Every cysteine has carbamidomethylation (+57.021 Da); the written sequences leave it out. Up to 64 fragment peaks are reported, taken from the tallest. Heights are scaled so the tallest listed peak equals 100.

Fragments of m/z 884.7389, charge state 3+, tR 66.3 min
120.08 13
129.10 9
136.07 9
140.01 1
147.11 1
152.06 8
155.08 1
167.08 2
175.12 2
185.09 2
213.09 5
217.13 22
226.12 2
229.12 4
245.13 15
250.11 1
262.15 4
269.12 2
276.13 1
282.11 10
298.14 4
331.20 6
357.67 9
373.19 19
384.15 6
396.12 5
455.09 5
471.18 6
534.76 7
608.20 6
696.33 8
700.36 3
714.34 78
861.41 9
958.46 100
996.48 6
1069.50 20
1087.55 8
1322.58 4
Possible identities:
1. LDS(+79.97)PDPFKLNDPFQPFPGNDSPK, strong, 90%
Calculated mass: 2651.1945 Da | Organism: Homo sapiens | Neutral mass: 2651.195 Da | Stretches of unproven order: L1-D2, P4-D5, P6-Q14, P17-D20, S21-P22
Peak assignments: 147.11 -> y(1) +K | 331.20 -> y(3) +SP | 714.34 -> y(7) | 357.67 -> y(7)^2+ | 861.41 -> y(8) +F | 958.46 -> y(9) +P | 229.12 -> b(2) +LD | 396.12 -> b(3) +S(+79.97) | 608.20 -> b(5) +PD | 129.10 -> y(1)-H2O | 696.33 -> y(7)-H2O | 1069.50 -> y(10)-NH3 | 534.76 -> y(10)-H2O^2+ | 298.14 -> b(3)-H3PO4 | 155.08 -> int. PG | 167.08 -> int. SP-H2O | 185.09 -> int. SP | 213.09 -> int. PD | 217.13 -> int. PF-CO | 226.12 -> int. QP | 245.13 -> int. PF | 269.12 -> int. PGN | 276.13 -> int. FQ | 373.19 -> int. PFQ | 384.15 -> int. PGND | 471.18 -> int. PGNDS | 120.08 -> F immonium

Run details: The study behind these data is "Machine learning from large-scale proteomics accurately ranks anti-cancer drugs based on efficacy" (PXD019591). organism=Homo sapiens. Conditions of this sample: material: cancer cell line. Enzyme: trypsin. These spectra were measured on Q Exactive Plus.